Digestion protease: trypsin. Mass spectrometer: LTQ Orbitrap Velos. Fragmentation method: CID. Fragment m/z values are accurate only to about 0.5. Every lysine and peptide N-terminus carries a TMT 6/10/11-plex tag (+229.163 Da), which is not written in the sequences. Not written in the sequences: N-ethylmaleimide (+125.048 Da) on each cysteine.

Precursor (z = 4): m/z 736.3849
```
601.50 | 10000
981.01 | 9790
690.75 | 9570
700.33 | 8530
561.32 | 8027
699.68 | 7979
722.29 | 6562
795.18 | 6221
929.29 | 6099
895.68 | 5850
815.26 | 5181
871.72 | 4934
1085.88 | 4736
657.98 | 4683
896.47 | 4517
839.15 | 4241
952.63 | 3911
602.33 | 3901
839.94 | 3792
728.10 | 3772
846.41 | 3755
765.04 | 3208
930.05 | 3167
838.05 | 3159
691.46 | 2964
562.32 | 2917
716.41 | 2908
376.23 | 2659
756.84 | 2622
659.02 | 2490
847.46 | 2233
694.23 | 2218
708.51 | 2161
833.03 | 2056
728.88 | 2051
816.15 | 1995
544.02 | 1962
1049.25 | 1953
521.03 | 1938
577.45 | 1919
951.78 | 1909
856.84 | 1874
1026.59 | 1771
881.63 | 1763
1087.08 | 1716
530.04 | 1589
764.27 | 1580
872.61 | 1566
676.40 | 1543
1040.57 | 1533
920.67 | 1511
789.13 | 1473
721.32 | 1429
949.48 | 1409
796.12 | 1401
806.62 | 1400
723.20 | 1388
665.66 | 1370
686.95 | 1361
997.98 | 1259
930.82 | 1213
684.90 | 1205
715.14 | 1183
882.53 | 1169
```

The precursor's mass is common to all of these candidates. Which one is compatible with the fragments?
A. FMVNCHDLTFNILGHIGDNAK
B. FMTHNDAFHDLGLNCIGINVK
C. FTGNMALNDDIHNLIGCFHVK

Selected: A, FMVNCHDLTFNILGHIGDNAK. Matching the b and y ions to the spectrum gives 29 for A, 9 for B and 4 for C.

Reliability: near certain, 99%
Ions assigned: 376.23 y1 | 521.03 y8 2+ | 544.02 b6 2+ or y13 3+ | 561.32 y3 | 562.32 y3 iso1 | 577.45 y9 2+ | 601.50 b7 2+ | 657.98 b8 2+ | 665.66 y16 3+ | 676.40 y4 | 690.75 y11 2+ | 708.51 b9 2+ | 716.41 y5-NH3 | 721.32 b4 | 815.26 y13 2+ | 833.03 b19 3+ | 839.15 b11 2+ | 846.41 y6 | 847.46 y6 iso1 | 871.72 y14 2+ | 895.68 b12 2+ | 929.29 y15 2+ | 949.48 b5 | 997.98 y16 2+ | 1040.57 y8 | 1049.25 b15 2+